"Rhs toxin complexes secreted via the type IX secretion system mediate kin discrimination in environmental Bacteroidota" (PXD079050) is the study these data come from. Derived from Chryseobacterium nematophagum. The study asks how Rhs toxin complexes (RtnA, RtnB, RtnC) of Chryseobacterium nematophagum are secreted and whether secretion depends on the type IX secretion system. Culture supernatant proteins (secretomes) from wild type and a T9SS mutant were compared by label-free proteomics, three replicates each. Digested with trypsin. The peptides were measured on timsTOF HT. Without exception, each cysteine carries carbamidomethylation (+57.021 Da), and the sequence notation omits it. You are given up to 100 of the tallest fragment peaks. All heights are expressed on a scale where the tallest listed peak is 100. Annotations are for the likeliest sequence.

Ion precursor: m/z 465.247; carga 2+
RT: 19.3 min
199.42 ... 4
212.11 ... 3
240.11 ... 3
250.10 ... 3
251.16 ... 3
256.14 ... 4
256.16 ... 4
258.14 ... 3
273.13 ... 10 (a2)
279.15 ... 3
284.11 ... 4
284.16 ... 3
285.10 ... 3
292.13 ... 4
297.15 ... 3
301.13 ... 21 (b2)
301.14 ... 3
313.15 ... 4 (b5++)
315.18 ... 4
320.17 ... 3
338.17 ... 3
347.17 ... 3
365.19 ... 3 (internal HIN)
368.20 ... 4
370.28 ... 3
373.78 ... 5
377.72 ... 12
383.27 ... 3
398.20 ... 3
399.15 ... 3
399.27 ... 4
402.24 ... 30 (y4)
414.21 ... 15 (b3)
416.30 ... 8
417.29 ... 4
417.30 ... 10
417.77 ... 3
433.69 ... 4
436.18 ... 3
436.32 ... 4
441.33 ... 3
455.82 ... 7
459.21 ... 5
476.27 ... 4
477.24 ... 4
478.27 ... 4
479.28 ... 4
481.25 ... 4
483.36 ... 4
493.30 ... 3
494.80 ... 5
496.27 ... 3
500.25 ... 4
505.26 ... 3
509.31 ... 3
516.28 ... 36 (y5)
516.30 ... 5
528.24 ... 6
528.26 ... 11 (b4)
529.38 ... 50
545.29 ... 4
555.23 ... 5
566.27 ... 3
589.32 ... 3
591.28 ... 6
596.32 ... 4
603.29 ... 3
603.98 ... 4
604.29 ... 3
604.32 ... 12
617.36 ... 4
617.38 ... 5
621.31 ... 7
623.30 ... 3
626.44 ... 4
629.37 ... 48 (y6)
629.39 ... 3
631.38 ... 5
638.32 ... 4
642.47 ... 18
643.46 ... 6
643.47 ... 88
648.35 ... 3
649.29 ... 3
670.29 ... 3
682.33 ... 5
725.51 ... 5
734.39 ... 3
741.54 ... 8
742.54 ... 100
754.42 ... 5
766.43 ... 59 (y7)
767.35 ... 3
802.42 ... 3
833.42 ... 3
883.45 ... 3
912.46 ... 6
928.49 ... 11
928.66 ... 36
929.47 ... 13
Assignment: YHINPTGK
Certainty: 99%
Formula: C42H64N12O12 | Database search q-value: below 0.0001 | From protein: S-adenosylmethionine synthase (metK, A0A3M7LEA7) | Taxon: Chryseobacterium nematophagum | Neutral mass: 928.479 Da | Residues whose order the peaks leave open: T6-K8
Probable co-eluting peptide: GKVIIIKR (2+), giving y3 = 416.30 | y4 = 529.38 | y5 = 642.47 | y6 = 741.54